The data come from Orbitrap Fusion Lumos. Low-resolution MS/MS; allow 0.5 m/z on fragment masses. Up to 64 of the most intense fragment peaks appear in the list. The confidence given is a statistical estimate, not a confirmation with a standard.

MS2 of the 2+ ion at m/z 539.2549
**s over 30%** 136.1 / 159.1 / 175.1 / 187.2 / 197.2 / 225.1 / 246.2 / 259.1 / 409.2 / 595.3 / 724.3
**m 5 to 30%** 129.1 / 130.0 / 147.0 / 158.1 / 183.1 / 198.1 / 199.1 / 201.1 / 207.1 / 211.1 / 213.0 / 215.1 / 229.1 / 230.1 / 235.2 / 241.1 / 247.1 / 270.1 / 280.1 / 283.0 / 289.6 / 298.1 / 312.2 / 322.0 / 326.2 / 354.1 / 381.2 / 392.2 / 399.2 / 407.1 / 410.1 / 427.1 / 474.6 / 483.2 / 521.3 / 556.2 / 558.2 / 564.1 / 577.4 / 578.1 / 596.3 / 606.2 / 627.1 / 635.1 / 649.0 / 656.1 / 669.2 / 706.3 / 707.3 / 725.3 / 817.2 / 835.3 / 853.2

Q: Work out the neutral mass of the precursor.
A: A neutral mass of 1076.495 Da follows from (m/z − 1.00728) × 2.

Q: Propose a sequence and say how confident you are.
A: [Dehydrated]-ELEEWYAR, probability 99%

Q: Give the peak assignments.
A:
| m/z | ion |
|---|---|
| 409.2 | y3+ |
| 197.2 | a2+ |
| 595.3 | y4+ |
| 246.2 | y2+ |
| 175.1 | y1+ |
| 136.1 | imm Y |
| 159.1 | imm W |
| 724.3 | y5+ |
| 225.1 | b2+ |
| 596.3 | y4+ isotope |
| 410.1 | y3+ isotope |
| 706.3 | y5-H2O+ |
| 354.1 | b3+ |
| 229.1 | y2-NH3+ |
| 725.3 | y5+ isotope |
| 669.2 | b5+ |
| 392.2 | y3-NH3+ |
| 483.2 | b4+ |
| 158.1 | y1-NH3+ |
| 326.2 | a3+ |
| 427.1 | y6++ |
| 207.1 | b2-H2O+ |